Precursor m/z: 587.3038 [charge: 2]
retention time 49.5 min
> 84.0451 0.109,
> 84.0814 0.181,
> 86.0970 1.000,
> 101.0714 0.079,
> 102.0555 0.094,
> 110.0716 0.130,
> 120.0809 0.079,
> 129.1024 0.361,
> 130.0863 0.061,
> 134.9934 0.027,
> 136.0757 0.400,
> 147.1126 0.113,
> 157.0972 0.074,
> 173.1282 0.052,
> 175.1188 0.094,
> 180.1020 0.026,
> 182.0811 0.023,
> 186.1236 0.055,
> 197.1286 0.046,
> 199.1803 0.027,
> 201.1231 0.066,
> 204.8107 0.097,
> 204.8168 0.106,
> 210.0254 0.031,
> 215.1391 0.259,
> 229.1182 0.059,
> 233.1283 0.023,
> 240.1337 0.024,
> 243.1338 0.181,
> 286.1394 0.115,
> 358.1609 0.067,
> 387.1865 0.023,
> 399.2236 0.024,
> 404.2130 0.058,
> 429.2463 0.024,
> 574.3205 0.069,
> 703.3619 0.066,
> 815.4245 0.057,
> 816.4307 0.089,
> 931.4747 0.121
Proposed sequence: LEDLEGIQEK
Reliability: 99%
Modified residues: none | Bond coverage: 6 of 9 | Residues the ladder does not order: L1-E2, G6-I7, Q8-E9
Ion assignments:
- L/I immonium, 86.0970
- y1-H2O, 129.1024
- a2, 215.1391
- b2, 243.1338
- K-NH3 immonium, 84.0814
- y8, 931.4747
- y1, 147.1126
- E-H2O immonium, 84.0451
- E immonium, 102.0555
- Q immonium, 101.0714
- y5, 574.3205
- b3, 358.1609
- y6, 703.3619
- int(DL-CO), 201.1231
- y1-NH3, 130.0863
- int(DL), 229.1182
- y3, 404.2130
- y3-NH3, 387.1865

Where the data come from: Protein cleavage by trypsin. Source instrument: Q Exactive.